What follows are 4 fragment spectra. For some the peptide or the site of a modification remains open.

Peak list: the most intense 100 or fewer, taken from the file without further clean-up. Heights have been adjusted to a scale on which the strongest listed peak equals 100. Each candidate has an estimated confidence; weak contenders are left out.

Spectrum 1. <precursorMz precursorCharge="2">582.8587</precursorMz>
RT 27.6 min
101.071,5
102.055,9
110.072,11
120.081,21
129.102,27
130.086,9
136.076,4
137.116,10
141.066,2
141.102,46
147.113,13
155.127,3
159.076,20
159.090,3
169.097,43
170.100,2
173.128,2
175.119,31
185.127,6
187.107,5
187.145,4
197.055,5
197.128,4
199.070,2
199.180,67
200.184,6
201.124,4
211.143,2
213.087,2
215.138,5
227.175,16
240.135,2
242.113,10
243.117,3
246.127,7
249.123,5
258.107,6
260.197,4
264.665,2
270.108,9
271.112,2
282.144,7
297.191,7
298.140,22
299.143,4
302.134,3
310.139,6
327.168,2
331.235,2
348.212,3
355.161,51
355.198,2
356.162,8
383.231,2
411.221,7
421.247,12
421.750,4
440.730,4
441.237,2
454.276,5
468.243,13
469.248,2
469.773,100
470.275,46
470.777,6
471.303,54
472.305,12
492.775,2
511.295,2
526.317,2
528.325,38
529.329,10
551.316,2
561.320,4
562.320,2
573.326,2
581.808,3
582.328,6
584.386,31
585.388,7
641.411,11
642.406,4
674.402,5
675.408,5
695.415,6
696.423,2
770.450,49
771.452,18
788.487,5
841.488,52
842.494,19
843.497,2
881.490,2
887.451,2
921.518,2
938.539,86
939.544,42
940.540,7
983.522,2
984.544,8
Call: LLPAELPAK[Carbamidomethyl]R
Confidence in the match: tentative, 45%
Close rivals: LLPAE[Carbamidomethyl]LPAKR [speculative, 20%]; something unlisted [speculative, 35%]
Fragment assignments for the first candidate: [(175.119, "y1"), (528.325, "y4"), (641.411, "y5"), (770.450, "y6"), (841.488, "y7"), (421.247, "y7++"), (938.539, "y8"), (469.773, "y8++"), (526.317, "y9++"), (227.175, "b2"), (511.295, "y4-NH3"), (921.518, "y8-NH3"), (199.180, "a2"), (141.102, "int PA-CO"), (169.097, "int PA"), (211.143, "int LP"), (298.140, "int PAE"), (411.221, "int LPAE"), (102.055, "imm. E"), (170.100, "int PA iso1"), (200.184, "a2 iso1"), (299.143, "int PAE iso1"), (421.750, "y7++ iso1"), (470.275, "y8++ iso1"), (470.777, "y8++ iso2"), (529.329, "y4 iso1"), (771.452, "y6 iso1"), (842.494, "y7 iso1"), (843.497, "y7 iso2"), (939.544, "y8 iso1"), (940.540, "y8 iso2")]

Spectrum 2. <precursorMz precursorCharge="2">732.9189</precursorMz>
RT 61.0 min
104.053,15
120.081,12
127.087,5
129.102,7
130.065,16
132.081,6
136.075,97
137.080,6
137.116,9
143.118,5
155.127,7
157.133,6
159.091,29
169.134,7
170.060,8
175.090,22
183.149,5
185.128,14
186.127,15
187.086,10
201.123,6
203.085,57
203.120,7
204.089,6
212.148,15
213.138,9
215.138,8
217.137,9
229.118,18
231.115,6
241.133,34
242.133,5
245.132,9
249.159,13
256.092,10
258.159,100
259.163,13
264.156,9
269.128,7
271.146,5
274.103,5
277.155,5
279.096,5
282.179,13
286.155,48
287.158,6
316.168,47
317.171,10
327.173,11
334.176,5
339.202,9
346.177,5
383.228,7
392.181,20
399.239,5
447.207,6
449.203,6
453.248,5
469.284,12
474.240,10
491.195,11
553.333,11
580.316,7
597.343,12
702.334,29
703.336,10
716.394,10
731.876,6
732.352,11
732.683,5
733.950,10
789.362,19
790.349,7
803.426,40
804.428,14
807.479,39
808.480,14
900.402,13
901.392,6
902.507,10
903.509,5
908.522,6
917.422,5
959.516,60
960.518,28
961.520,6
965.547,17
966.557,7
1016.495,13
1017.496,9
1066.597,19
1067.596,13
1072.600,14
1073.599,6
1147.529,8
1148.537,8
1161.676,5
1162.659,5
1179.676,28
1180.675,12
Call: WVLTGTPIQNSLK[Label:13C(6)15N(2)]
Confidence in the match: firm, 99%
Fragment assignments: [(155.127, "y1"), (469.284, "y4"), (597.343, "y5"), (807.479, "y7"), (908.522, "y8"), (965.547, "y9"), (1066.597, "y10"), (1179.676, "y11"), (286.155, "b2"), (399.239, "b3"), (137.116, "y1-H2O"), (580.316, "y5-NH3"), (1161.676, "y11-H2O"), (1162.659, "y11-NH3"), (258.159, "a2"), (339.202, "int PIQ"), (453.248, "int PIQN"), (159.091, "imm. W"), (259.163, "a2 iso1"), (287.158, "b2 iso1"), (808.480, "y7 iso1"), (966.557, "y9 iso1"), (1067.596, "y10 iso1"), (1180.675, "y11 iso1")]

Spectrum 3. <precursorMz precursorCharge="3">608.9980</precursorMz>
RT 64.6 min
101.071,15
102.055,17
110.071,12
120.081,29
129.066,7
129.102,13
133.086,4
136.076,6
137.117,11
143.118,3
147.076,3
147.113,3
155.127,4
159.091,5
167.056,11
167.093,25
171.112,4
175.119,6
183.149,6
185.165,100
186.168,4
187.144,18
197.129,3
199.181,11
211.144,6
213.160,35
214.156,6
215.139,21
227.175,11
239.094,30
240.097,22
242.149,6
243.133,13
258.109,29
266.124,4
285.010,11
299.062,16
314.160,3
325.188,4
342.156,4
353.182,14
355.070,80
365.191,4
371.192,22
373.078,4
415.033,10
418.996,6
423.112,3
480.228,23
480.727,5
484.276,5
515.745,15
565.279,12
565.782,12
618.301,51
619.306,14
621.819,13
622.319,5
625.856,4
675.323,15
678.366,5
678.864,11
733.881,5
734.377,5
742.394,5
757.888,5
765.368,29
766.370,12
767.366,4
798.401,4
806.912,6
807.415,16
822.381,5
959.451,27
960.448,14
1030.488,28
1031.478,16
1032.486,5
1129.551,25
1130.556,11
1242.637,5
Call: VLEQLIVAH[Carbamidomethyl]FPMQSR
Confidence in the match: fair, 75%
Close rivals: something unlisted [speculative, 25%]
Fragment assignments: [(175.119, "y1"), (618.301, "y5"), (765.368, "y6"), (959.451, "y7"), (480.228, "y7++"), (1030.488, "y8"), (515.745, "y8++"), (1129.551, "y9"), (565.279, "y9++"), (1242.637, "y10"), (621.819, "y10++"), (678.366, "y11++"), (742.394, "y12++"), (806.912, "y13++"), (213.160, "b2"), (733.881, "y12-NH3++"), (798.401, "y13-NH3++"), (185.165, "a2"), (143.118, "int VA-CO"), (171.112, "int VA"), (199.181, "int LI-CO"), (214.156, "int QL-CO"), (215.139, "int LE-CO"), (227.175, "int LI"), (240.097, "int EQ-H2O"), (242.149, "int QL"), (243.133, "int LE"), (258.109, "int EQ"), (266.124, "int AH[Carbamidomethyl]"), (314.160, "int H[Carbamidomethyl]F-CO"), (342.156, "int H[Carbamidomethyl]F"), (353.182, "int LEQ-H2O"), (365.191, "int VAH[Carbamidomethyl]"), (371.192, "int LEQ"), (484.276, "int LEQL"), (101.071, "imm. Q"), (102.055, "imm. E"), (110.071, "imm. H"), (120.081, "imm. F"), (186.168, "a2 iso1"), (480.727, "y7++ iso1"), (565.782, "y9++ iso1"), (619.306, "y5 iso1"), (622.319, "y10++ iso1"), (734.377, "y12-NH3++ iso1"), (766.370, "y6 iso1"), (960.448, "y7 iso1"), (1130.556, "y9 iso1")]

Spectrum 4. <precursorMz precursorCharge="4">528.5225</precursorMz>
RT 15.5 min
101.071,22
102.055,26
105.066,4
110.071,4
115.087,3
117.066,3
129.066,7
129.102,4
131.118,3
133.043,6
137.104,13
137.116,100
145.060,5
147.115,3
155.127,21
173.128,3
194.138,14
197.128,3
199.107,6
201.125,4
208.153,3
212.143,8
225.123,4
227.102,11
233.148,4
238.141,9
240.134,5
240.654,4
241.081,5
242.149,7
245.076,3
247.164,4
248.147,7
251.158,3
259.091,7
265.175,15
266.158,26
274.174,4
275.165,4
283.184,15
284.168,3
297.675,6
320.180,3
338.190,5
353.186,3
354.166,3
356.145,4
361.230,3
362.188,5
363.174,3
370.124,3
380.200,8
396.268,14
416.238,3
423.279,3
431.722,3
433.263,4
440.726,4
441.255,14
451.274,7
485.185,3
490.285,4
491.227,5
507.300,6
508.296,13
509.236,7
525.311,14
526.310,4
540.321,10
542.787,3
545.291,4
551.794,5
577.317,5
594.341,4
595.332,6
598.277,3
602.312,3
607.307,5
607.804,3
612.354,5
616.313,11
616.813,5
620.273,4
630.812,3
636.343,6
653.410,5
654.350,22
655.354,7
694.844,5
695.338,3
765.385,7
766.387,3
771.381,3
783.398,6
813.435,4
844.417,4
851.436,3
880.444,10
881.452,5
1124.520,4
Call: GK[Label:13C(6)15N(2)]GSLGSQGAK[Label:13C(6)15N(2)]DEPEEELQK[Label:13C(6)15N(2)]
Confidence in the match: firm, 99%
Fragment assignments: [(155.127, "y1"), (283.184, "y2"), (396.268, "y3"), (525.311, "y4"), (654.350, "y5"), (783.398, "y6"), (880.444, "y7"), (440.726, "y7++"), (1124.520, "y9"), (630.812, "y10++"), (694.844, "y12++"), (194.138, "b2"), (251.158, "b3"), (338.190, "b4"), (451.274, "b5"), (508.296, "b6"), (595.332, "b7"), (851.436, "b10"), (551.794, "b12++"), (616.313, "b13++"), (137.116, "y1-H2O"), (265.175, "y2-H2O"), (266.158, "y2-NH3"), (507.300, "y4-H2O"), (636.343, "y5-H2O"), (765.385, "y6-H2O"), (431.722, "y7-H2O++"), (233.148, "b3-H2O"), (320.180, "b4-H2O"), (433.263, "b5-H2O"), (490.285, "b6-H2O"), (577.317, "b7-H2O"), (353.186, "b8-H2O++"), (542.787, "b12-H2O++"), (607.307, "b13-H2O++"), (423.279, "a5"), (356.145, "int EPE"), (380.200, "int GAK[Label:13C(6)15N(2)]D"), (485.185, "int EPEE"), (101.071, "imm. Q"), (102.055, "imm. E"), (526.310, "y4 iso1"), (607.804, "b13-H2O++ iso1"), (616.813, "b13++ iso1"), (655.354, "y5 iso1"), (766.387, "y6-H2O iso1"), (881.452, "y7 iso1")]

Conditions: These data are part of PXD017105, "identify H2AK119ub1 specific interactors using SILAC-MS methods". Organism: Homo sapiens. Experimental condition: strain: HEK293T; material: nuclear extract pull-down; extract: mononucleosome pull-down, in-gel digest; bait: H2AK119ub1 mononucleosome and unmodified H2A mononucleosome mixed. The peptides result from digestion with trypsin. The measurements used Q Exactive as the mass spectrometer and HCD for fragmentation.